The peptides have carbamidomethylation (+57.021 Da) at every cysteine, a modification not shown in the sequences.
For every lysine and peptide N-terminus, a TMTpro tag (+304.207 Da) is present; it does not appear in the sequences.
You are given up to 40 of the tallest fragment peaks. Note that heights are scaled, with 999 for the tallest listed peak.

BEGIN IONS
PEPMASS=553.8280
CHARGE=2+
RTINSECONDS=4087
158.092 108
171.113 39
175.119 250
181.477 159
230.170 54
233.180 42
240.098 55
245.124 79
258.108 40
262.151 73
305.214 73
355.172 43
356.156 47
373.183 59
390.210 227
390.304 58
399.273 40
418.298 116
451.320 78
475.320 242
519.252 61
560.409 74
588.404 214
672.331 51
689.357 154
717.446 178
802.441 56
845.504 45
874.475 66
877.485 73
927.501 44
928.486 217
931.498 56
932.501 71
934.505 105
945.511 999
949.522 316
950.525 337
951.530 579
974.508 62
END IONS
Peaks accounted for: 175.119 -> y1 +R, 262.151 -> y2 +S, 390.210 -> y3 +Q, 519.252 -> y4 +E, 689.357 -> y6 +GI, 418.298 -> b1 +L, 475.320 -> b2 +G, 588.404 -> b3 +I, 717.446 -> b4 +E, 845.504 -> b5 +Q, 158.092 -> y1-NH3, 245.124 -> y2-NH3, 373.183 -> y3-NH3, 672.331 -> y6-NH3, 390.304 -> a1, 560.409 -> a3, 305.214 -> cleaved tag
Suggested sequence: LGIEQSR
Chance of being right: 99%
Modifications: only the fixed ones
Monoisotopic mass: 1105.6416 Da
Share of listed intensity explained: 37%
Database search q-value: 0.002
Termini: one end was not made by the enzyme
Order not shown by the fragments: none

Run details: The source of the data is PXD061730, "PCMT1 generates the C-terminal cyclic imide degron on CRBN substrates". Organisms in this study: Homo sapiens and Mus musculus. The sample: run type: fraction series; material: hippocampus; tmt channels: wild type and Crbn knockout mice (4 each); fraction: 4. Digestion protease: trypsin. The spectra come from Orbitrap Eclipse, and fragmentation was by HCD.